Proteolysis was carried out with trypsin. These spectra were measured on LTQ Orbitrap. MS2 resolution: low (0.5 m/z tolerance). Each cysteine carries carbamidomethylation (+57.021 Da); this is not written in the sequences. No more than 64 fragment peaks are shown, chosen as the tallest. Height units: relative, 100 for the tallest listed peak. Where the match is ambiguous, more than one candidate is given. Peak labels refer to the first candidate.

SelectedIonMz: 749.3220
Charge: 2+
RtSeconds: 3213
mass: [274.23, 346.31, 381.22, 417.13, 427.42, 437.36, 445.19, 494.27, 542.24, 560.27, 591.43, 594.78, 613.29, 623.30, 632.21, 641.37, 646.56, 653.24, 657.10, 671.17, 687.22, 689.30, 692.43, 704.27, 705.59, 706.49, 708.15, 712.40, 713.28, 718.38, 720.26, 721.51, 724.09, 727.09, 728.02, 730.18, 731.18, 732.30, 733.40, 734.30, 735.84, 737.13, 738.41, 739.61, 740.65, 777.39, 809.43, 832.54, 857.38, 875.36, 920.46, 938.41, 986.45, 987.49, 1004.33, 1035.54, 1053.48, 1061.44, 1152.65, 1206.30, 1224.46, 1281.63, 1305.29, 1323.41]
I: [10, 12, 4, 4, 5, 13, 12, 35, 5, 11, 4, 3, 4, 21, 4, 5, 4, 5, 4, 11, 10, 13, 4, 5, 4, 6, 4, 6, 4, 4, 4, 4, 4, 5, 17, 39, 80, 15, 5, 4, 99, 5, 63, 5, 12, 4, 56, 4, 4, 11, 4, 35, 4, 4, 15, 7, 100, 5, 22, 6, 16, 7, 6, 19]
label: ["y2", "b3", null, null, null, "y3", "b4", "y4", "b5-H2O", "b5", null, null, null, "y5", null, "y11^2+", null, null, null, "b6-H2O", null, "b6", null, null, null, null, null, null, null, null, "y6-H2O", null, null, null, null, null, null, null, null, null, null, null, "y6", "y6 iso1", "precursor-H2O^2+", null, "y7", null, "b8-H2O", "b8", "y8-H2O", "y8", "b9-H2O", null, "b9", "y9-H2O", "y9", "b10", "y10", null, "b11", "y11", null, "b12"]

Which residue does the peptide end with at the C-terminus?
R, arginine.

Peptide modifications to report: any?
No modifications to list.

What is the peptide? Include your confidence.
TDEVDEADEGYVR (very high, 99%)

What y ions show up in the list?
y2, y3, y4, y5, y6, y7, y8, y9, y10 and y11.

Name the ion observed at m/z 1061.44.
At m/z 1061.44 the ion is b10, which denotes the first 10 residues (TDEVDEADEG), charge 1+.